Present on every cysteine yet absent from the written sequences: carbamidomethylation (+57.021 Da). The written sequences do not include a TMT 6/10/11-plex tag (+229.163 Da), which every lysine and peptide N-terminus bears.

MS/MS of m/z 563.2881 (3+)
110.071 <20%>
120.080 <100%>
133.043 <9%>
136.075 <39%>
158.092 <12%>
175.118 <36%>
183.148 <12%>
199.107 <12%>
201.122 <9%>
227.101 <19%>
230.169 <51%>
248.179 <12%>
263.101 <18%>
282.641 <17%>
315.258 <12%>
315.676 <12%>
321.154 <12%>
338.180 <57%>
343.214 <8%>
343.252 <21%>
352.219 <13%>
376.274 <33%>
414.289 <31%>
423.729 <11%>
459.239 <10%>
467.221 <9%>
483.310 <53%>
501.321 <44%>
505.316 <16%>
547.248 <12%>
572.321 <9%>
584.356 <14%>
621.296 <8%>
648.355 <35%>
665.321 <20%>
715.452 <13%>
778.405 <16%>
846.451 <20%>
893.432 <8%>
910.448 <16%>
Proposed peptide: IASM[Oxidation]FDLTPEYR [0.99]
Chemical formula: C73[13C]4H119N16[15N]O23S
Theoretical neutral mass: 1686.8490 Da
Share of listed intensity explained: 78%
Bonds covered: 11 of 11
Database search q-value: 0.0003
Organism: Mus musculus
Precursor neutral mass: 1686.842 Da
Peak labels: 120.080 is F immonium, 338.180 is y2, 483.310 is b3-H2O, 230.169 is cleaved tag, 501.321 is b3, 136.075 is Y immonium, 175.118 is y1, 648.355 is b4, 414.289 is b2, 343.252 is b1, 665.321 is y5, 846.451 is b6-CH4SO, 227.101 is int. PE, 263.101 is int. FD, 282.641 is y4++, 778.405 is y6, 910.448 is b6, 584.356 is b4-CH4SO, 547.248 is y4-NH3, 158.092 is y1-NH3, 199.107 is int. TP, 315.258 is a1, 321.154 is y2-NH3, 467.221 is y3, 893.432 is y7

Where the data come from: The biological material was derived from Mus musculus. Recorded for this sample: material: CD4+ T cell blasts; extract: streptavidin affinity purification; mixed: p110δ-AviTag vs control pull-down, unstimulated vs TCR-stimulated. Cleaved with trypsin. Instrument: Q Exactive Plus (fragmentation by HCD).